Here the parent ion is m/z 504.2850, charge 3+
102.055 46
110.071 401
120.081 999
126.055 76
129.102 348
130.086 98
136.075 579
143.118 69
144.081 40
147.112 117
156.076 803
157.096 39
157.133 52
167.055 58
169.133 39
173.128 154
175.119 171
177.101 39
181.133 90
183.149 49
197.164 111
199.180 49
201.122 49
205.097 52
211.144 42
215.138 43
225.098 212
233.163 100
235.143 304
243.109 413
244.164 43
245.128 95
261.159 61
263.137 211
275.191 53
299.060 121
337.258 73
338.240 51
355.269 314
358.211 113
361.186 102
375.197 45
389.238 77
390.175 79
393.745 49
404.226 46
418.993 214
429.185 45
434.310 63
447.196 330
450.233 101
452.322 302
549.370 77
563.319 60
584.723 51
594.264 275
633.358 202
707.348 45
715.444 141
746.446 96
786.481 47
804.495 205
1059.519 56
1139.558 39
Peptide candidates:
  KLIPPPSALFGFSH: 0.99
PTMs: none
Formula: C74H111N17O17
Theoretical neutral mass: 1509.8344 Da
Error: -0.8 ppm
Explained intensity: 59%
Bonds covered: 9 of 13
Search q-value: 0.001
Cleavage: one end was not made by the enzyme
Stretches of unproven order: K1-I3, P6-A8
Peak assignments:
102.055 46 none
110.071 401 immonium H
120.081 999 immonium F
126.055 76 none
129.102 348 none
130.086 98 none
136.075 579 none
143.118 69 none
144.081 40 none
147.112 117 none
156.076 803 y1
157.096 39 none
157.133 52 none
167.055 58 none
169.133 39 b3-H2O++
173.128 154 none
175.119 171 none
177.101 39 internal-FG-CO
181.133 90 none
183.149 49 internal-IP-CO
197.164 111 none
199.180 49 none
201.122 49 none
205.097 52 internal-FG
211.144 42 internal-IP
215.138 43 none
225.098 212 y2-H2O
233.163 100 internal-LF-CO
235.143 304 none
243.109 413 y2
244.164 43 none
245.128 95 none
261.159 61 internal-LF
263.137 211 none
275.191 53 b5++
299.060 121 none
337.258 73 b3-H2O
338.240 51 b3-NH3
355.269 314 b3
358.211 113 none
361.186 102 none
375.197 45 none
389.238 77 none
390.175 79 y3
393.745 49 b8-H2O++
404.226 46 none
418.993 214 none
429.185 45 y4-H2O
434.310 63 b4-H2O
447.196 330 y4
450.233 101 internal-PPPSA
452.322 302 b4
549.370 77 b5
563.319 60 internal-PPPSAL
584.723 51 none
594.264 275 y5
633.358 202 none
707.348 45 y6
715.444 141 b7-H2O
746.446 96 none
786.481 47 b8-H2O
804.495 205 b8
1059.519 56 y10
1139.558 39 none

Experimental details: Enzyme: trypsin. Spectra were acquired on Q Exactive. Peaks come from MaxQuant's processed lists, in which most multiply charged fragments are given as 1+.